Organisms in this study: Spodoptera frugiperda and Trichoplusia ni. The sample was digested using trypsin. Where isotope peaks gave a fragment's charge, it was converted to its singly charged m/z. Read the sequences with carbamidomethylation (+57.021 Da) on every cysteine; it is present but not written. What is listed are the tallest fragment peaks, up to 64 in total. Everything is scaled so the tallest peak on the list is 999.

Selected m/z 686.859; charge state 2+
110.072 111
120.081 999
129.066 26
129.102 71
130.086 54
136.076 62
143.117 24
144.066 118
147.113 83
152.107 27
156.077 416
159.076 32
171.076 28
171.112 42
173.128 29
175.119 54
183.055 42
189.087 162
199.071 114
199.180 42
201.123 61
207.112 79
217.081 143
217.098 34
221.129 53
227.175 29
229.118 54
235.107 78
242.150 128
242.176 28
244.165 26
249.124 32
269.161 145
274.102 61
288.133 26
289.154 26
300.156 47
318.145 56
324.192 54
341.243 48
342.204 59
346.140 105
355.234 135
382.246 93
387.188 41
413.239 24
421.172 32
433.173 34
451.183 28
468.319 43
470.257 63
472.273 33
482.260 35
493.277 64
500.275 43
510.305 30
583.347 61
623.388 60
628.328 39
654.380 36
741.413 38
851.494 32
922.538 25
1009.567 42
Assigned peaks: 110.072 = imm H, 120.081 = imm F, 156.077 = y1, 159.076 = int. SA, 189.087 = a2, 199.071 = b2-H2O, 199.180 = int. LL-CO, 201.123 = int. DL-CO, 207.112 = int. FS-CO, 217.081 = b2, 217.098 = int. FS-H2O, 221.129 = int. TF-CO, 227.175 = int. LL, 229.118 = int. DL, 235.107 = int. FS, 242.150 = int. LQ, 249.124 = int. TF, 269.161 = y2, 274.102 = int. SAD, 300.156 = int. ADL, 342.204 = int. DLL, 346.140 = b3-H2O, 355.234 = int. LLQ, 382.246 = y3, 387.188 = int. SADL, 413.239 = int. ADLL, 421.172 = int. FSAD, 433.173 = b4-H2O, 451.183 = b4, 468.319 = int. LLQL, 470.257 = int. DLLQ, 493.277 = y4-NH3, 510.305 = y4, 623.388 = y5, 851.494 = y7, 922.538 = y8, 1009.567 = y9
Proposed sequence: DTFSADLLQLIH (prob. 0.99)
Modified residues: none
Monoisotopic mass: 1371.7034 Da
Bonds covered: 9 of 11
Precursor neutral mass: 1371.703 Da
Peptide ends: one end was not made by the enzyme
Residues the ladder does not order: D1-T2, D6-L7